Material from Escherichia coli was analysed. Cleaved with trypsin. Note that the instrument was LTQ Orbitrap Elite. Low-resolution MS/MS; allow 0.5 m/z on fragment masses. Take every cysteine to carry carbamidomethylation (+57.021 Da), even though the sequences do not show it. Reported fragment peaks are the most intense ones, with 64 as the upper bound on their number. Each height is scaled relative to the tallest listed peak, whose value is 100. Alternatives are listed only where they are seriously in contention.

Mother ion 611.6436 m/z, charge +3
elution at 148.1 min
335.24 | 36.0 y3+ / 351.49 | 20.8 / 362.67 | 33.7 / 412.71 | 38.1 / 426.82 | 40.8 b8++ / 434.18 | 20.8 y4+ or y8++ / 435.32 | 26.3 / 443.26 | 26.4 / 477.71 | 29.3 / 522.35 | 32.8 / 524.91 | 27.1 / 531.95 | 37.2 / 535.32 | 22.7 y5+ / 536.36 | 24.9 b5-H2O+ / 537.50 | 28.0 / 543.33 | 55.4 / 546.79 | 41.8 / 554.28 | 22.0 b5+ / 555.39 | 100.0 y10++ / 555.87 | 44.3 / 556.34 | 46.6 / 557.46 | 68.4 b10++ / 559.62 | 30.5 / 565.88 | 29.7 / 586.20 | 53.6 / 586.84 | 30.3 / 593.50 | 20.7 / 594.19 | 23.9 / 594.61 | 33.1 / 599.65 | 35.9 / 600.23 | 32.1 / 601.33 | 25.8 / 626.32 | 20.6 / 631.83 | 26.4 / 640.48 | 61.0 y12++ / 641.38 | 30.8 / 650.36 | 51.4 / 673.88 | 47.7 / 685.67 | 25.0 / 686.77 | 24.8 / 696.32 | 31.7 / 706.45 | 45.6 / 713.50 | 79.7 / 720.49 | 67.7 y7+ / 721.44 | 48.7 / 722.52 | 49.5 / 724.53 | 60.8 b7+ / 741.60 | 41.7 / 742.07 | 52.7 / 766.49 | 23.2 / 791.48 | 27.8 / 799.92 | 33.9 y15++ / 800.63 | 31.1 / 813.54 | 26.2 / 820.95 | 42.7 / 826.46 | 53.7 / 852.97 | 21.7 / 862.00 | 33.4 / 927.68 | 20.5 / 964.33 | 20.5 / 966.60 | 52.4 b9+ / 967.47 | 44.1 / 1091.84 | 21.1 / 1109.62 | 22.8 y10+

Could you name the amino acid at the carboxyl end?
Lysine (K)

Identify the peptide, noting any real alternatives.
{"FSVGYAVQNFNATVSTK": "99%"}

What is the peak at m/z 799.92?
Ion: y15++. m/z: 799.92. Corresponds to the last 15 residues (VGYAVQNFNATVSTK), charge 2+.